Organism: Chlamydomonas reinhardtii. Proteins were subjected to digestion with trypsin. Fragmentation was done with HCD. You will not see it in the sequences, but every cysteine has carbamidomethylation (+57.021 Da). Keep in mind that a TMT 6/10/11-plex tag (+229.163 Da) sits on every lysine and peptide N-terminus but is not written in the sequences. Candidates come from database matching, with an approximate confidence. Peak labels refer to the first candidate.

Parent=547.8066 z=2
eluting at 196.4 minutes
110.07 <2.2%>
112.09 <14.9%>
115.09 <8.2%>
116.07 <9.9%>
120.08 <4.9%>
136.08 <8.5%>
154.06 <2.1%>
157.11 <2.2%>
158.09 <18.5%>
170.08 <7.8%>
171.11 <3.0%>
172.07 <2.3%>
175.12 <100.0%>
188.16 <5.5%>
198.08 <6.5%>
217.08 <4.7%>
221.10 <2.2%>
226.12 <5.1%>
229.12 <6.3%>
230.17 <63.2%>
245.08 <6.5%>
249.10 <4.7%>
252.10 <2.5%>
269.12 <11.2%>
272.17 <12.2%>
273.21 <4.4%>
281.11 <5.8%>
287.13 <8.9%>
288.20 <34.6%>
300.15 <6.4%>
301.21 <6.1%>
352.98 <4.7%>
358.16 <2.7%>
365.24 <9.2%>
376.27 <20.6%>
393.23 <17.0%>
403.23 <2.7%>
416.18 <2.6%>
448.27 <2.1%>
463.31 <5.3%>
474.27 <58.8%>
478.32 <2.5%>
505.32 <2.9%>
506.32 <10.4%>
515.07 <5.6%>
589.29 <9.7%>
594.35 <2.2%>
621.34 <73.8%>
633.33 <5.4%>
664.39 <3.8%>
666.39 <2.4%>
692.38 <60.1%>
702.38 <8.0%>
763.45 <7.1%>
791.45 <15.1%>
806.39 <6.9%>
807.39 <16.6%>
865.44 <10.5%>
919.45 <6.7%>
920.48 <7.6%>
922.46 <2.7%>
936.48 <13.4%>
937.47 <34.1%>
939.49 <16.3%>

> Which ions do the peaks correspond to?
175.12 → y1 +R
403.23 → y3 +VE
474.27 → y4 +A
589.29 → y5 +D
702.38 → y6 +I
393.23 → b1 +Y
506.32 → b2 +I
621.34 → b3 +D
692.38 → b4 +A
791.45 → b5 +V
157.11 → y1-H2O
158.09 → y1-NH3
287.13 → y2-NH3
365.24 → a1
478.32 → a2
763.45 → a5
171.11 → internal AV
229.12 → internal ID
300.15 → internal IDA
112.09 → R-NH3 immonium
136.08 → Y immonium
230.17 → intact tag

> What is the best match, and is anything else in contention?
#1 YIDAVER (confidence 0.99)

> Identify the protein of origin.
Cyclic nucleotide-binding domain-containing protein (CHLRE_07g343400v5, A0A2K3DKS7), residues 564 to 570.

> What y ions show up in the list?
y1, y3, y4, y5 and y6.